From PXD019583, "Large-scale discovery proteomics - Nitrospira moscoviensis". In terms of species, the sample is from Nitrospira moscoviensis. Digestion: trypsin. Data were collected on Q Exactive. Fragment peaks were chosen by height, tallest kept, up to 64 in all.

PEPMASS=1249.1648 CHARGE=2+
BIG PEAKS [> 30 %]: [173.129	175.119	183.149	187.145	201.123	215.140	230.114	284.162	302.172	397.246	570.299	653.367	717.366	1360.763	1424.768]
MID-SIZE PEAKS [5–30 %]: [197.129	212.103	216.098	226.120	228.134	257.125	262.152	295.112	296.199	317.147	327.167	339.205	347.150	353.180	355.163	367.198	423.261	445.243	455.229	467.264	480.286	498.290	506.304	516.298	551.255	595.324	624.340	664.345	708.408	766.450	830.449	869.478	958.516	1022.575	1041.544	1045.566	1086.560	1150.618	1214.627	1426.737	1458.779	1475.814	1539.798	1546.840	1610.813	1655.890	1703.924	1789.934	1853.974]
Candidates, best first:
1. TLSLTQSGVADPIQQQIFM[Oxidation]YLK | 90%
Mods: oxidation on M19 | Calculated mass: 2496.2934 Da | Precursor mass error: +8.7 ppm | Intensity explained: 70% | Bonds covered: 14 of 21 | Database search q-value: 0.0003 | Source protein: Uncharacterized protein (NITMOv2_1415, A0A0K2GB78) | Neutral mass: 2496.315 Da | Order taken from the database: T1-L2, L4-T5, S7-V9, P12-I13, Y20-K22
Fragment annotation: b3-H2O at 284.162, b2 at 215.140, y11-CH4SO at 1360.763, y11 at 1424.768, a2 at 187.145, b3 at 302.172, y5 at 717.366, y5-CH4SO at 653.367, internal-LS at 201.123, y4 at 570.299, internal-TQ at 230.114, internal-LS-CO at 173.129, b4-H2O at 397.246, y3 at 423.261, y13 at 1610.813, internal-PIQQQ at 595.324, y6 at 830.449, internal-TQ-H2O at 212.103, y9 at 1214.627, internal-PIQ at 339.205, internal-PIQQ at 467.264, internal-PIQQQI at 708.408, internal-TQS at 317.147, y8-CH4SO at 1022.575, internal-GVA at 228.134, internal-QS at 216.098, b9-H2O at 869.478, y13-CH4SO at 1546.840, y6-CH4SO at 766.450, b10 at 958.516, b5 at 516.298, y8 at 1086.560, internal-QQ at 257.125, b15 at 1539.798, b2-H2O at 197.129, b5-H2O at 498.290, internal-FM[Oxidation] at 295.112, y16 at 1853.974